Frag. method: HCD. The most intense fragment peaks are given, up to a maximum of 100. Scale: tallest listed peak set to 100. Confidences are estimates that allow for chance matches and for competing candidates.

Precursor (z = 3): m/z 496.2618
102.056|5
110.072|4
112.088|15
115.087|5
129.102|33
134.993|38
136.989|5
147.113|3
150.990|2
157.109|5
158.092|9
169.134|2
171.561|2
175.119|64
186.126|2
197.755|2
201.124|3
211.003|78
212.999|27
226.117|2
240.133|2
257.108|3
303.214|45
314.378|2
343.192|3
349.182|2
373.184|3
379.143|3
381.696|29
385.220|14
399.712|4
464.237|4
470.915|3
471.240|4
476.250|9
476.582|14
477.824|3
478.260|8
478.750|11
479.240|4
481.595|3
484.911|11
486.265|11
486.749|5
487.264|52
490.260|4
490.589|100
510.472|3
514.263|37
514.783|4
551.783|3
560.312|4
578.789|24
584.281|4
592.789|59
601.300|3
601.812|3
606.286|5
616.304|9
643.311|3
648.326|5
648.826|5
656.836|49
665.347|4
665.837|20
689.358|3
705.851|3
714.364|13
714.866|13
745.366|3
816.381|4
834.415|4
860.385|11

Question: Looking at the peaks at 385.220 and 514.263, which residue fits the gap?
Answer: Between the peaks lies a gap of 129.043, matching glutamate (E), for which the residue mass is 129.043.

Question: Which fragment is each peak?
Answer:
- p-NH3 3+, 490.589
- y1, 175.119
- b9 2+, 592.789
- y7 2+, 487.264
- b10 2+, 656.836
- y2, 303.214
- b4, 514.263
- y10 2+, 665.837
- immonium R-NH3, 112.088
- b3, 385.220
- a4, 486.265
- y7-NH3 2+, 478.750
- y1-NH3, 158.092
- y9 2+, 616.304
- y7-H2O 2+, 478.260
- immonium E, 102.056
- y1-H2O, 157.109
- b10-NH3 2+ 13C, 648.826
- b10-NH3 2+, 648.326
- p-H2O 3+, 490.260
- b6 2+, 399.712
- y4, 560.312
- b9-NH3 2+, 584.281
- b7 2+, 464.237
- y5, 689.358
- y8 2+, 551.783

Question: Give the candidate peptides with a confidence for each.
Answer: RVEEQREQEKR, probability 0.99

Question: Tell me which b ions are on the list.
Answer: b3, b4, b6, b7, b9 and b10.

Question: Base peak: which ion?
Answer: The peak at m/z 490.589 is assigned to p-NH3 3+, which represents the whole peptide after loss of ammonia.

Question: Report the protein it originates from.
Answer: Actin-binding protein WASF2 (WASF2, Q9Y6W5), residues 452 to 462.

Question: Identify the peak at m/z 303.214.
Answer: That's y2 at m/z 303.214, in other words the last 2 residues (KR), charge 1+.